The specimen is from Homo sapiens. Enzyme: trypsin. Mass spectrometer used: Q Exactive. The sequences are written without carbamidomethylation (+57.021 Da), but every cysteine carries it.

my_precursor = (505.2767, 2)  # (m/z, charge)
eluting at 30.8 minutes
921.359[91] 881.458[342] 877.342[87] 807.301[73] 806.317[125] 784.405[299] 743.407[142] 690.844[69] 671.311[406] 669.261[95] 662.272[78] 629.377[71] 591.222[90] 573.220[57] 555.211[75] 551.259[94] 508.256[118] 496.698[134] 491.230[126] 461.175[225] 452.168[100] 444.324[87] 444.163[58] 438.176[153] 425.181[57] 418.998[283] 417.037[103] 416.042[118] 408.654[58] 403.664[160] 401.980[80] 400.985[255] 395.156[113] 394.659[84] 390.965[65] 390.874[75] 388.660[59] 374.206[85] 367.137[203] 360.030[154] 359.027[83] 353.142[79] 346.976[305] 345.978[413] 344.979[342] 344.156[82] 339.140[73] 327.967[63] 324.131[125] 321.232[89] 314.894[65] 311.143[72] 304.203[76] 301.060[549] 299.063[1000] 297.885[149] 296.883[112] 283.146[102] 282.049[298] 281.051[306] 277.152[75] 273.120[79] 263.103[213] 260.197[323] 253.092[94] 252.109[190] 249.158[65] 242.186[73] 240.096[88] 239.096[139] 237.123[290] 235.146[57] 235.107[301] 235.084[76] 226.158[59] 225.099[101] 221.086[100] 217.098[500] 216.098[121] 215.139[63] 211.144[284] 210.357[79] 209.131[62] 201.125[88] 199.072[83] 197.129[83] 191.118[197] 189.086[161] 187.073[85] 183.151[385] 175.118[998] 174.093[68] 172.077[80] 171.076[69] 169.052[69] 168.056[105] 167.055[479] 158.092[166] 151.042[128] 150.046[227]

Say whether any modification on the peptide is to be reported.
Modifications to report: none.

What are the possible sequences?
KPLYFADR
Estimated probability: 99%
Lower-ranked matches: none in contention

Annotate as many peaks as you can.
y1+	175.118
y4+	508.256
y5+	671.311
y6+	784.405
y7+	881.458
b2+	226.158
y1-NH3+	158.092
y2-NH3+	273.120
y3-NH3+	344.156
y4-NH3+	491.230
b2-NH3+	209.131
b3-H2O+	321.232

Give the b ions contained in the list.
b2.

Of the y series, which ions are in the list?
y1, y4, y5, y6 and y7.

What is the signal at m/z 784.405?
The signal at m/z 784.405 is annotated y6+: the last 6 residues (LYFADR), charge 1+.

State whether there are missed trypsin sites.
No.